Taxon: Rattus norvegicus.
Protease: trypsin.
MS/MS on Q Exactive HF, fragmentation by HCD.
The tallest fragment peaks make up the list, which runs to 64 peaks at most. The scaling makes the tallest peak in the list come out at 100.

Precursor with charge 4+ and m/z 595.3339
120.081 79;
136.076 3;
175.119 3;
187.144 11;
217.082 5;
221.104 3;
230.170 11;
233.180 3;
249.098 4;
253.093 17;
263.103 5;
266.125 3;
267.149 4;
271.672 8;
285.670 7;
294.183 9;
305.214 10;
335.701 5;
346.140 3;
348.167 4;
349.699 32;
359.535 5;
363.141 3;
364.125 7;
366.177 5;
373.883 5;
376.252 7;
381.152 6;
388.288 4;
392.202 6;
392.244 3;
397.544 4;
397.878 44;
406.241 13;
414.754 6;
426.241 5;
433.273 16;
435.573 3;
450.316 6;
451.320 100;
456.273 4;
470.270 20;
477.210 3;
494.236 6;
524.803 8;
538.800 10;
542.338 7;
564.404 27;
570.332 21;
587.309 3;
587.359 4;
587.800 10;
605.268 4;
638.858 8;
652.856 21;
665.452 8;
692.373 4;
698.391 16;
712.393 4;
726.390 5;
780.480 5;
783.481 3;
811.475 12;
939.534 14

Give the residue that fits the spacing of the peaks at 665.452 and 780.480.
The distance between the peaks is 115.028, which fits the residue mass of aspartate (D), 115.027.

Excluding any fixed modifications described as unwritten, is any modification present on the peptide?
Yes. What should be reported: a TMTpro tag on the N-terminus and a TMTpro tag on K15.

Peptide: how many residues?
15 residues long.

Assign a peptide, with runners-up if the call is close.
[+304.2071]-AGHQLQHDLFFDTLK[+304.2071] [very strong]

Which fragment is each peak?
451.320: y1 +K[+304.2071]
564.404: y2 +L
665.452: y3 +T
780.480: y4 +D
376.252: b1 +[+304.2071]-A
433.273: b2 +G
570.332: b3 +H
285.670: b3 2+
698.391: b4 +Q
349.699: b4 2+
811.475: b5 +L
406.241: b5 2+
939.534: b6 +Q
470.270: b6 2+
538.800: b7 2+ +H
359.535: b7 3+
397.878: b8 3+ +D
652.856: b9 2+ +L
435.573: b9 3+
726.390: b10 2+ +F
587.309: b8-H2O 2+
587.800: b8-NH3 2+
542.338: a3
783.481: a5
217.082: internal DT
253.093: internal HD
263.103: internal FD
266.125: internal HQ
366.177: internal HDL
381.152: internal QHD
494.236: internal LQHD
120.081: immonium F
305.214: whole tag

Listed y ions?
y1, y2, y3 and y4.

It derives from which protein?
Glycine cleavage system P protein (Gldc, A0A8I6AWV3), residues 429 to 443 (shared; other genes: 1).

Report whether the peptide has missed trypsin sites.
Zero missed sites.